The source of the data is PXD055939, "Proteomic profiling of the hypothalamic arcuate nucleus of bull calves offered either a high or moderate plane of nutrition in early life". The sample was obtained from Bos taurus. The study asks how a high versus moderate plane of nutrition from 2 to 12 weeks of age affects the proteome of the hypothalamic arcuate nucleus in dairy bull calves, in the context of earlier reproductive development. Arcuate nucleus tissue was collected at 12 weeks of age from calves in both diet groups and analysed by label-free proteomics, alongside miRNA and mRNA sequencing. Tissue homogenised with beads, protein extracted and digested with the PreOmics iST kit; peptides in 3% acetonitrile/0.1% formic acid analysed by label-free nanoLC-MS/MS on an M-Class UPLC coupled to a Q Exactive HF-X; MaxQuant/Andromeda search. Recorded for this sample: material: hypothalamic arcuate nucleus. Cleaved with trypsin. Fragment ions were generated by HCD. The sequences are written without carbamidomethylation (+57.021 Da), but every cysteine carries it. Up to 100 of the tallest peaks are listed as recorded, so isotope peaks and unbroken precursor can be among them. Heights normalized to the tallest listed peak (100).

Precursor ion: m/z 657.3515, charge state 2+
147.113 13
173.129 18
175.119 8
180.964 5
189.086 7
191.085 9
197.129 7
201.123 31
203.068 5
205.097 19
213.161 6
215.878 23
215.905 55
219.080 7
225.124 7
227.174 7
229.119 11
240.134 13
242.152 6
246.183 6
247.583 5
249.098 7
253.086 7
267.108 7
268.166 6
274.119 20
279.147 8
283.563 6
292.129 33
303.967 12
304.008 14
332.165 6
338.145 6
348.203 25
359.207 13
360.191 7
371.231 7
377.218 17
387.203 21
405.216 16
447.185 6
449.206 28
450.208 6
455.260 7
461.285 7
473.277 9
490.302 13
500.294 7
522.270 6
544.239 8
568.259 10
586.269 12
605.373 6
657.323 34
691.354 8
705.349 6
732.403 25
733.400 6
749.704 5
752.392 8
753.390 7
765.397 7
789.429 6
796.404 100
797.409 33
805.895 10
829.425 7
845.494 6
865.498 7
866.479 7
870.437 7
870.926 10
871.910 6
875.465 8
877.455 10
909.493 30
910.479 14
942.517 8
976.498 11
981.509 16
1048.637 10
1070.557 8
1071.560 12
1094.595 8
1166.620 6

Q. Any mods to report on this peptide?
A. Yes. Modification entry: oxidation on M11.

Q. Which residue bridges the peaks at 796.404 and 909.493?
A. Delta = 113.089; match: leucine or isoleucine (L/I) (residue mass 113.084).

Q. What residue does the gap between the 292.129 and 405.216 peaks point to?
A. Gap of 113.087 observed, consistent with residue mass 113.084 for leucine or isoleucine (L/I).

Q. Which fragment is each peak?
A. 796.404 [y7], 292.129 [b3], 797.409 [y7 iso1], 909.493 [y8], 449.206 [y4], 348.203 [int(PIH)], 732.403 [y7-CH4SO], 387.203 [b4-H2O], 274.119 [b3-H2O], 205.097 [b2], 377.218 [a4], 405.216 [b4], 586.269 [y5], 568.259 [y5-H2O], 371.231 [int(GSLL)], 500.294 [b5-H2O], 253.086 [y2], 189.086 [y2-CH4SO], 461.285 [int(LPIH)], 865.498 [b8], 1166.620 [y11], 450.208 [y4 iso1], 522.270 [y5-CH4SO], 845.494 [y8-CH4SO]

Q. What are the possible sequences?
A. FGSLLPIHPVM[Oxidation]S
Estimated confidence: 85%
Close rivals: FGSLLPIHP[Oxidation]VMS, 10%
These differ only in where the modification sits.

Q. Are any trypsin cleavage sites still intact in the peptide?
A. The peptide contains none.